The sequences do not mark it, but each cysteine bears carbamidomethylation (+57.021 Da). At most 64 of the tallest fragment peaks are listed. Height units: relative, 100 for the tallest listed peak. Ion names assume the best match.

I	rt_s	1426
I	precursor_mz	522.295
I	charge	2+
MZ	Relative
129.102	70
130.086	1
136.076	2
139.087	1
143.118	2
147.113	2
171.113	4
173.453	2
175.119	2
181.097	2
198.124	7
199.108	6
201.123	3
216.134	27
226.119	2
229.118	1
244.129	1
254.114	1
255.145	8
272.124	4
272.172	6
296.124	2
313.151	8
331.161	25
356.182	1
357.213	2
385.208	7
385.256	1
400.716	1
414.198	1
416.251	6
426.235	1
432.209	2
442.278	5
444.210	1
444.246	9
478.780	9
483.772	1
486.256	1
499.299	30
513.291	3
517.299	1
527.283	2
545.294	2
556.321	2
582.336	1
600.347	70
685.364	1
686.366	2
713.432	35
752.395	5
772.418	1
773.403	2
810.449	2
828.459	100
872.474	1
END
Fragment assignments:
143.12	internal-GL-CO
171.11	internal-GL
175.12	y1
198.12	b2-H2O
199.11	b2-NH3
201.12	internal-DI-CO
216.13	b2
229.12	internal-DI
244.13	internal-KD
255.15	y2-NH3
272.17	y2
313.15	b3-H2O
331.16	b3
357.21	internal-KDI
385.26	y3
416.25	a4
426.24	b4-H2O
442.28	y4
444.25	b4
478.78	y9^2
499.30	y5
513.29	prec-H2O^2
517.30	a5
527.28	b5-H2O
545.29	b5
582.34	y6-H2O
600.35	y6
713.43	y7
772.42	b8
810.45	y8-H2O
828.46	y8
ID: SKDITGGLPR (0.99)
PTMs: none | Calculated mass: 1042.5771 Da | Explained intensity: 76% | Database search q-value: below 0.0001 | Stretches of unproven order: none

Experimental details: Species in the dataset: Sulfurospirillum multivorans and Sulfurospirillum cavolei NBRC 109482. Enzyme used for proteolysis: trypsin. Precursors were fragmented using HCD; instrument: Orbitrap Fusion.